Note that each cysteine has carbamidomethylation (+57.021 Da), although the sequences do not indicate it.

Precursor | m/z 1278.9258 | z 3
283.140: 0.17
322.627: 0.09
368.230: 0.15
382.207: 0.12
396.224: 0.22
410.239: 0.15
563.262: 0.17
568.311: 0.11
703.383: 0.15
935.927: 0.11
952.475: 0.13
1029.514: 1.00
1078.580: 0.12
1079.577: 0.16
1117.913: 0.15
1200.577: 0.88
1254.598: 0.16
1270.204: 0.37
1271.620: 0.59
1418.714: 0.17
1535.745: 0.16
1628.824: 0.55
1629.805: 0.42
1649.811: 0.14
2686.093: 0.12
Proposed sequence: SMMQSLSQN[Deamidated]PDLAAQMMLNNPLFAGNPQLQEQMR
Confidence: 15%
Alternatives: SMMQSLSQNPDLAAQMMLNN[Deamidated]PLFAGNPQLQEQMR - 15%; SMMQSLSQNPDLAAQMMLN[Deamidated]NPLFAGNPQLQEQMR - 10%; SMMQSLSQNPDLAAQ[Deamidated]MMLNNPLFAGNPQLQEQMR - 10%; anything else - 50%
Observed mass: 3833.756 Da
Fragment annotation (top candidate): y4 563.262; y8 1029.514; y10 1200.577; y11-NH3 1254.598; y11 1271.620; y27^2 1535.745; y14 1628.824

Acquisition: Origin (species): Homo sapiens. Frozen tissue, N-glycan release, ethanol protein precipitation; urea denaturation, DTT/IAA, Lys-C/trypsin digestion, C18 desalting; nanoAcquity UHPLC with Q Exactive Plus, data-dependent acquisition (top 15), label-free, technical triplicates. Recorded for this sample: material: lung tissue; clinical group: adjacent non-malignant lung tissue; method: nanoLC-MS/MS, Q Exactive Plus, data-dependent, label-free. Proteolysis: trypsin. Ion dissociation was performed by HCD.